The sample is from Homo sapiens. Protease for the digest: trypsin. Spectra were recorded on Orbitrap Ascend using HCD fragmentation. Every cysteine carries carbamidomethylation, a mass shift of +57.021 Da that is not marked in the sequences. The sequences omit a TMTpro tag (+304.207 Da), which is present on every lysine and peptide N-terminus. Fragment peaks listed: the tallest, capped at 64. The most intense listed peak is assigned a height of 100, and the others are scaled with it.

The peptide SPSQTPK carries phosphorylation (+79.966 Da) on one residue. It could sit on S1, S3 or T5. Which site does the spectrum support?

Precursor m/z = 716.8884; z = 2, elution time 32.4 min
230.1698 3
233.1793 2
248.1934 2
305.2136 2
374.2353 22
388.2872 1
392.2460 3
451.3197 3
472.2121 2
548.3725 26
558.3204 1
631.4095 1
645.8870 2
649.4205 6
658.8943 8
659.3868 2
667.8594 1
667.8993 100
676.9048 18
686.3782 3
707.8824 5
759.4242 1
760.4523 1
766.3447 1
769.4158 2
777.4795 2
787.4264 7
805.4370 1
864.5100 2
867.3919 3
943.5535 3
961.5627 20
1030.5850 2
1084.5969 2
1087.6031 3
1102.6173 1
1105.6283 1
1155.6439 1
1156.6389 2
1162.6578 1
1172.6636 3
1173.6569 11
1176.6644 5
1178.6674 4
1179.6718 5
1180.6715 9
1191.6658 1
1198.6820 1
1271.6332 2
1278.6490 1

Evidence: b1 at 472.2121, y5 at 864.5100 and y6 at 961.5627. Fits S1. Does not fit S3. The assignment to S1 agrees with y3 at 649.4205, y5 at 864.5100 and y6 at 961.5627, while the assignment to T5 does not. Site assignment: S1 (S[Phospho]PSQTPK).

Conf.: confident
Peak annotations:
m/z 305.2136: tag ion
m/z 451.3197: y1
m/z 472.2121: b1
m/z 548.3725: y2
m/z 558.3204: b3-98
m/z 631.4095: y3-18
m/z 649.4205: y3
m/z 667.8993: p-98^2
m/z 686.3782: b4-98
m/z 707.8824: p-18^2
m/z 760.4523: y4-17
m/z 766.3447: b4-18
m/z 777.4795: y4
m/z 787.4264: b5-98
m/z 864.5100: y5
m/z 867.3919: b5-18
m/z 943.5535: y6-18
m/z 961.5627: y6